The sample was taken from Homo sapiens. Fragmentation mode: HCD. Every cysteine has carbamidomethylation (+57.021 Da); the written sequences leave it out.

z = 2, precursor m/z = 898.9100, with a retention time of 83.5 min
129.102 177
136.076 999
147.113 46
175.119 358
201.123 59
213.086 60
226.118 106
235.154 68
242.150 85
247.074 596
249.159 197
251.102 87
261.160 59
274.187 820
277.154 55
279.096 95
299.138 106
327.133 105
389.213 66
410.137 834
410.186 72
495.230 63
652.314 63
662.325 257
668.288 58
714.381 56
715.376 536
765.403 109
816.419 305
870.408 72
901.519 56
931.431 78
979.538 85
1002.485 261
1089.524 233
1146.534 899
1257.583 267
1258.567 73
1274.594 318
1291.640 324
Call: MDYLQGSGETPQTDVR
Estimated confidence: 99%
Modifications: none
Molecular formula: C74H117N21O29S
Calculated mass: 1795.8047 Da
Precursor mass error: +0.4 ppm
Cleavages seen: 11 of 15
Source protein: Neutral alpha-glucosidase AB (GANAB, Q14697)
Position in protein: 339-354
Precursor neutral mass: 1795.805 Da
Fragment matches:
175.119 → y1
274.187 → y2
389.213 → y3
715.376 → y6
816.419 → y7
1002.485 → y9
1089.524 → y10
1146.534 → y11
1274.594 → y12
247.074 → b2
410.137 → b3
226.118 → int PQ
242.150 → int LQ
249.159 → int YL-CO
251.102 → int DY-CO
277.154 → int YL
279.096 → int DY
136.076 → imm Y